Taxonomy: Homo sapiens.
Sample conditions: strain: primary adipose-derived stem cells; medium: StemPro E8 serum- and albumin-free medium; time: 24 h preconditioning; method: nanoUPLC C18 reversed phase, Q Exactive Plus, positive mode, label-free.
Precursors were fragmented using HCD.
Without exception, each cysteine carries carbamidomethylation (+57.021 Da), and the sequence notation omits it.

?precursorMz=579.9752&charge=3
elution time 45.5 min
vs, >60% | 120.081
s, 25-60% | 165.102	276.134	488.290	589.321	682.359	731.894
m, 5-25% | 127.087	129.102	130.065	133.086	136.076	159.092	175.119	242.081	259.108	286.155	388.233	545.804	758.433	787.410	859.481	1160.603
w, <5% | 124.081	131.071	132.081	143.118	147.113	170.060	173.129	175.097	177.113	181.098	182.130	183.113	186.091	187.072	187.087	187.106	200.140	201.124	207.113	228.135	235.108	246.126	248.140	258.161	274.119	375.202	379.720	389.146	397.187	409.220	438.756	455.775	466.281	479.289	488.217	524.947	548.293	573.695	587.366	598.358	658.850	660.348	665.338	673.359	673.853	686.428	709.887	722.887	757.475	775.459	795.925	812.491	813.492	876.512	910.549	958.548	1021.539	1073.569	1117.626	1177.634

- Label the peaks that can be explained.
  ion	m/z
y1 +R	175.119
y3 +FS	409.220
y6 +PLR	775.459
y6^2	388.233
y7 +T	876.512
y7^2	438.756
y8^2 +V	488.290
y9^2 +D	545.804
y10 +S	1177.634
y10^2	589.321
y11^2 +W	682.359
y12^2 +V	731.894
y13^2 +Q	795.925
b2 +FQ	276.134
b3 +V	375.202
y4-NH3	548.293
y6-NH3	758.433
y6-NH3^2	379.720
y7-NH3	859.481
y8-NH3	958.548
y8-H2O^2	479.289
y9-NH3	1073.569
y10-NH3	1160.603
y11-H2O^2	673.359
y11-NH3^2	673.853
y12-H2O^2	722.887
y13-NH3^2	787.410
b2-NH3	259.108
a2	248.140
VT-CO internal	173.129
VT-H2O internal	183.113
QV-CO internal	200.140
VT internal	201.124
FS-CO internal	207.113
QV internal	228.135
FS internal	235.108
WS-CO internal	246.126
VW-CO internal	258.161
WS internal	274.119
VW internal	286.155
WSD internal	389.146
VWSD internal	488.217
imm F	120.081
imm W	159.092

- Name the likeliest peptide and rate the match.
  1) FQVWSDVTPLRFSR - 99%

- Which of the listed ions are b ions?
  b2 and b3.

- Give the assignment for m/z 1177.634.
  m/z 1177.634: y10, the last 10 residues (SDVTPLRFSR), charge 1+.

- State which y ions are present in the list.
  y1, y3, y6, y7, y8, y9, y10, y11, y12 and y13.